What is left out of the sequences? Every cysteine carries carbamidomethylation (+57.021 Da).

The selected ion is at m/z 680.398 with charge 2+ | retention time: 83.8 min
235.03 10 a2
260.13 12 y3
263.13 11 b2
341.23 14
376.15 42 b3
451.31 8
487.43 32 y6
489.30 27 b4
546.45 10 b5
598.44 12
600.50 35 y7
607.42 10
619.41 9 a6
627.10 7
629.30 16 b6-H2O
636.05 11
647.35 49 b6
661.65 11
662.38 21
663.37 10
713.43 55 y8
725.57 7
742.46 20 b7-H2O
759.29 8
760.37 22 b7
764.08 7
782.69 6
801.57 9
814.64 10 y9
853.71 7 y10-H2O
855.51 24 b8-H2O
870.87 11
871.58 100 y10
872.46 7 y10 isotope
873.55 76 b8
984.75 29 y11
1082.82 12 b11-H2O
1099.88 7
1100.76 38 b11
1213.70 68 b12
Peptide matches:
* DFLIGTLIGGIIGA - confident
Modified residues: none; Theoretical neutral mass: 1358.7810 Da; Share of listed intensity explained: 82%; Cleavages seen: 9 of 13; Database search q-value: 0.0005; Protein match: Uncharacterized protein YtxH (ytxH, P40780); Organism: Bacillus subtilis; Observed mass: 1358.781 Da

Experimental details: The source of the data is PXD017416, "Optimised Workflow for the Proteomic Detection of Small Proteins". Organism(s): Bacillus subtilis subsp. subtilis str. 168. Conditions of this sample: strain: 168 trp+; material: cells (intracellular proteins); extract: Lys-C digest; method: LTQ Orbitrap Elite, CID. Precursor fragmentation: CID. Fragment masses are of low resolution, good to about 0.5 m/z.